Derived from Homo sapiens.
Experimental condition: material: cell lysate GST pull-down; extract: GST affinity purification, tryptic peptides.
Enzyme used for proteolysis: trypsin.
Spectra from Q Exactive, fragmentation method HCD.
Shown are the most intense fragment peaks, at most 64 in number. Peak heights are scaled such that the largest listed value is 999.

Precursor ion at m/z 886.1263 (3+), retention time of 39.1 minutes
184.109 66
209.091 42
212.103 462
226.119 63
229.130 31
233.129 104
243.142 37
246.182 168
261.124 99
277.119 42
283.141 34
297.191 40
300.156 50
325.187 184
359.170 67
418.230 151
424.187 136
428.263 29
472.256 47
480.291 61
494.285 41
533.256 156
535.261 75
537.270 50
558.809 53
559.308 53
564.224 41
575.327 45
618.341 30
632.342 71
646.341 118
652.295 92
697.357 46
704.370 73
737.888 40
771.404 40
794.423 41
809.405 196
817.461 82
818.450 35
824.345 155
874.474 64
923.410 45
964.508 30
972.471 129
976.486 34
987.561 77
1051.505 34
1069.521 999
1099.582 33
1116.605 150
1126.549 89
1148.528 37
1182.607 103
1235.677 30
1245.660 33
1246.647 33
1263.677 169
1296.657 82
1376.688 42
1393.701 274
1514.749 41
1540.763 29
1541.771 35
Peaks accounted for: 184.109 internal PN-CO, 212.103 internal PN, 226.119 b2-NH3, 233.129 internal PY-CO, 243.142 b2, 246.182 y2, 261.124 internal PY, 277.119 internal FE, 300.156 internal ELG, 325.187 internal PNL, 359.170 internal FPN, 418.230 y4, 424.187 internal PYY, 428.263 b3, 472.256 internal FPNL, 494.285 b8^2+, 533.256 y5, 535.261 y9^2+, 537.270 internal LPYY, 558.809 b9^2+, 559.308 b9^2+ 13C, 575.327 b4, 632.342 b10^2+, 646.341 y6, 652.295 internal PYYID, 697.357 y12^2+, 704.370 b5, 737.888 b12^2+, 794.423 b13^2+, 809.405 y7, 817.461 b6, 874.474 b7, 972.471 y8, 987.561 b8, 1051.505 y9-H2O, 1069.521 y9, 1099.582 b9-NH3, 1116.605 b9, 1182.607 y10, 1235.677 a10, 1245.660 b10-H2O, 1246.647 b10-NH3, 1263.677 b10, 1296.657 y11, 1376.688 y12-NH3, 1393.701 y12, 1540.763 y13, 1541.771 y13 13C
Peptide: NKK(+57.02)FELGLEFPNLPYYIDGDVK, probability 0.40; (+57.02)-NKKFELGLEFPNLPYYIDGDVK, probability 0.35; NK(+57.02)KFELGLEFPNLPYYIDGDVK, probability 0.15
These differ only in where the modification sits.
From protein: Glutathione S-transferase class-mu 26 kDa isozyme (P08515)
Position in protein: 43-64
Taxon: Schistosoma japonicum
Observed mass: 2655.357 Da